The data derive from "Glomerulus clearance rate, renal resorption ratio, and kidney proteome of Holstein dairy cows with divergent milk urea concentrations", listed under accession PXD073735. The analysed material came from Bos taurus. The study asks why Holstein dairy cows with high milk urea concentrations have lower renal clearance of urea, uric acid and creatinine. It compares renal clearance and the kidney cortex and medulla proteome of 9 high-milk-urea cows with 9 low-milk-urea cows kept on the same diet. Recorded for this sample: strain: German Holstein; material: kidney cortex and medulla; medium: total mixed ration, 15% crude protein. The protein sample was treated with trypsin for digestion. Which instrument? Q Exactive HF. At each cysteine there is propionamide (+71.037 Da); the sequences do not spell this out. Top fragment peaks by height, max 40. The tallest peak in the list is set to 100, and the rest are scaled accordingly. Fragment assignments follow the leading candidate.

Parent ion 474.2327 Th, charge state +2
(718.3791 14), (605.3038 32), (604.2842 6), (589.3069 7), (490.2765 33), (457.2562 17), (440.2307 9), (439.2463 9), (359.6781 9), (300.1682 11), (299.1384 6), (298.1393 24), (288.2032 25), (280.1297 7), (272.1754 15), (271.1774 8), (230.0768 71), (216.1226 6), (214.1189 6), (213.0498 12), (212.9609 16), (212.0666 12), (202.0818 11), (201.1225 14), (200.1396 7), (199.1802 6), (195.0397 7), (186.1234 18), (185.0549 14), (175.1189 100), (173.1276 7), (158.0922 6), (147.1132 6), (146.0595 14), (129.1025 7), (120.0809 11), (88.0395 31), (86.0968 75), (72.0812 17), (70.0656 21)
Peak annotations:
86.0968 immonium L/I
88.0395 a1+
158.0922 y1-NH3+
175.1189 y1+
202.0818 a2+
212.0666 b2-H2O+
213.0498 b2-NH3+
230.0768 b2+
271.1774 y2-NH3+
288.2032 y2+
490.2765 y3+
605.3038 y4+
Suggested sequence: DNIDW(ox)LR
Reliability: fairly high
Modified residues: oxidation on W5 | Calculated mass: 946.4508 Da | Precursor error: +0.0 ppm | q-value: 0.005 | From protein: Low-density lipoprotein receptor-related protein 2 (LRP2, F1N6H1) | Location: 2314-2320 | Species: Bos taurus | Stretches of unproven order: D1-N2